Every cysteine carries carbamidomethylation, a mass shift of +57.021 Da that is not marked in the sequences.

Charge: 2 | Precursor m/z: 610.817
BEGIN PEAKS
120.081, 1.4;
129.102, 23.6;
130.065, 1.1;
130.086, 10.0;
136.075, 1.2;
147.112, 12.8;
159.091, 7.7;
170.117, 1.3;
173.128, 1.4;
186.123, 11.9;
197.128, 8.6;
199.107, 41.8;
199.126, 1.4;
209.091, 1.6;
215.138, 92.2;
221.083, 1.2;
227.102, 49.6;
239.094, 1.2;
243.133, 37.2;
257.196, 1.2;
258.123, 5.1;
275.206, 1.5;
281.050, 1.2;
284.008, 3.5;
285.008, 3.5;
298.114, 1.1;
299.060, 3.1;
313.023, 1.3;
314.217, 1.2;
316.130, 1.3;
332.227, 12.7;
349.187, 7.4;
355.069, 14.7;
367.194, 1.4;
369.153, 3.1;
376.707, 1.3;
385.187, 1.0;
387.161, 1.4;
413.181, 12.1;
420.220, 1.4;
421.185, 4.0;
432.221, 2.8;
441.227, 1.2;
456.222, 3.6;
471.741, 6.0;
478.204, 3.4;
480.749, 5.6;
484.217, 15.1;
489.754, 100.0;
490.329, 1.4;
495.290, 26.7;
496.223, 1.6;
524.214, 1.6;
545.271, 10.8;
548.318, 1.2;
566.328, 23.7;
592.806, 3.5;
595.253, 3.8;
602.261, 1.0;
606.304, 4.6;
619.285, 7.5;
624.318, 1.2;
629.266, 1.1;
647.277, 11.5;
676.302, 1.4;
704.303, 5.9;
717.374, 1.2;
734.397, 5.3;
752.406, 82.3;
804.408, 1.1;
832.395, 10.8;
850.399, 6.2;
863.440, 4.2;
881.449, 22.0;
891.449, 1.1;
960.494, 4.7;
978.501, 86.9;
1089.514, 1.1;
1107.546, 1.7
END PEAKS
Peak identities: y1-H2O (129.102), y1-NH3 (130.086), immonium Y (136.075), y1 (147.112), immonium W (159.091), internal-GK (186.123), internal-EP-CO (199.107), internal-EP-H2O (209.091), a2 (215.138), internal-EP (227.102), b2 (243.133), y2-H2O (257.196), internal-WA (258.123), y2 (275.206), y3-H2O (314.217), internal-EW (316.130), y3 (332.227), internal-YGK (349.187), y6++ (376.707), internal-PEW (413.181), internal-AYGK (420.220), internal-WAY (421.185), y7-H2O++ (432.221), y7++ (441.227), internal-WAYG (478.204), y8-H2O++ (480.749), internal-PEWA (484.217), y8++ (489.754), y4 (495.290), y9-H2O++ (545.271), y5 (566.328), internal-PEWAY (647.277), internal-PEWAYG (704.303), y6 (752.406), y7-H2O (863.440), y7 (881.449), y8-H2O (960.494), y8 (978.501), y9 (1107.546)
Rank 1: IEPEWAYGKK
Probability correct: 99%
Not ruled out: none
Mods: none
Molecular formula: C58H85N13O16
Organism: Homo sapiens
Observed mass: 1219.619 Da
Residues the ladder does not order: none

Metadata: Organism of origin: Homo sapiens. Fragmentation used: HCD.